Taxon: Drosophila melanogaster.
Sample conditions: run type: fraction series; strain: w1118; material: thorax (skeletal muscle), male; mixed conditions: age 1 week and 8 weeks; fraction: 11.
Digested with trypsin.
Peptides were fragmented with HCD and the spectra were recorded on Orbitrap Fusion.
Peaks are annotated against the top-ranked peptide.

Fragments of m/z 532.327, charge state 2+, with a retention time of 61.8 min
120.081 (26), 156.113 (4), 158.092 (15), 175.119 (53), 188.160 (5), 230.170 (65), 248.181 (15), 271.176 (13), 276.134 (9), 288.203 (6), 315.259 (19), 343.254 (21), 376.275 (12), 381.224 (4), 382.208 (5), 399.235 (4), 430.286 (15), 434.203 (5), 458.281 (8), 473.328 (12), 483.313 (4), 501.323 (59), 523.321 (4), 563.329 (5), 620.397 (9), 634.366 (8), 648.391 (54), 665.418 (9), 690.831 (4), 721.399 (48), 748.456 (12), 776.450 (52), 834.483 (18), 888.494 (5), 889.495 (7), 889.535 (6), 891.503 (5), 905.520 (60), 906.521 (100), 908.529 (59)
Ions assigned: 175.119 [y1] | 288.203 [y2] | 563.329 [y4] | 634.366 [y5] | 721.399 [y6] | 343.254 [b1] | 430.286 [b2] | 501.323 [b3] | 648.391 [b4] | 776.450 [b5] | 889.535 [b6] | 158.092 [y1-NH3] | 271.176 [y2-NH3] | 399.235 [y3-NH3] | 483.313 [b3-H2O] | 315.259 [a1] | 473.328 [a3] | 620.397 [a4] | 748.456 [a5] | 523.321 [precursor-H2O^2] | 276.134 [FQ internal] | 434.203 [SAFQ internal] | 120.081 [immonium F] | 230.170 [intact tag]
Likeliest peptide: (+229.16)-ISAFQLR
Reliability: 99%
Other possibilities: nothing close
Modifications: a TMT 6/10/11-plex tag on the N-terminus
Molecular formula: C46[13C]4H83N12[15N]O12
Calculated monoisotopic mass: 1062.6389 Da
Share of listed intensity explained: 62%
Source protein: Titin (sls, Q9I7U4)
Location: 4797-4803
Protein's organism: Drosophila melanogaster
Precursor neutral mass: 1062.639 Da